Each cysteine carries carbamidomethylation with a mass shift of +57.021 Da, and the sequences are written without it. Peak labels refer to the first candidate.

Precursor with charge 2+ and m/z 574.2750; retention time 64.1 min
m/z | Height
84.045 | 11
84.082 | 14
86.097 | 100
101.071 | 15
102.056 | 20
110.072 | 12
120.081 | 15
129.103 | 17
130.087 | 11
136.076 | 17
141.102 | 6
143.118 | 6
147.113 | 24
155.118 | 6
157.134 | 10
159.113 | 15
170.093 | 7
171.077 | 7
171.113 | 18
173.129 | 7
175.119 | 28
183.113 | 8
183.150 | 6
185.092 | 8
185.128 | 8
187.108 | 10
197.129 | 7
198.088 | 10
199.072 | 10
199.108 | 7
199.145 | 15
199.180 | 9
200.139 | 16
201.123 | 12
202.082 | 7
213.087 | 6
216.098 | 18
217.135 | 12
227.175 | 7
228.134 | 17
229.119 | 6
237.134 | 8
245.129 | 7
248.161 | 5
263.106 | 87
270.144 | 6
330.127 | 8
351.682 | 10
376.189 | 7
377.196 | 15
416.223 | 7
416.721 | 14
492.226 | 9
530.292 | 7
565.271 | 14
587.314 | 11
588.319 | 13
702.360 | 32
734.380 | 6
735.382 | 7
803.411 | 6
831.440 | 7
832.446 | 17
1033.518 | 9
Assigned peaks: 175.119 is y1, 377.196 is y3, 492.226 is y4, 702.360 is y6, 351.682 is y6++, 803.411 is y7, 216.098 is b2, 198.088 is b2-H2O, 199.072 is b2-NH3, 101.071 is a1, 565.271 is precursor-H2O++, 84.045 is immonium E-H2O, 86.097 is immonium L/I, 102.056 is immonium E
Top candidate: QSETPLDMAR
Certainty: 0.99
Runners-up: n/a
Elemental formula: C46H78N14O18S
Matched intensity: 34%
Bond coverage: 6 of 9
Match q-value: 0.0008
Protein's organism: Caenorhabditis elegans
Precursor neutral mass: 1146.535 Da
Order taken from the database: Q1-S2, P5-L6, M8-A9
Likely also present: LGGSPFGPAGTGK (2+), giving 147.113 is y1, 171.113 is b2, 228.134 is b3, 530.292 is y6, 587.314 is y7, 734.380 is y8, 831.440 is y9

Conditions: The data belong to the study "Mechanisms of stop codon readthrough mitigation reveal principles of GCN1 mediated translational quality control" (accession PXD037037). Species listed for the study: Caenorhabditis elegans and Homo sapiens. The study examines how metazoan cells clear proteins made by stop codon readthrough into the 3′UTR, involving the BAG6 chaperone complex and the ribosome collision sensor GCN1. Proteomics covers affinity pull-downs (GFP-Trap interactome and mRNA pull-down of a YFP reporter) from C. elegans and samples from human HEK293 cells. Proteolysis was carried out with trypsin. Recorded with HCD fragmentation (instrument: Q Exactive HF).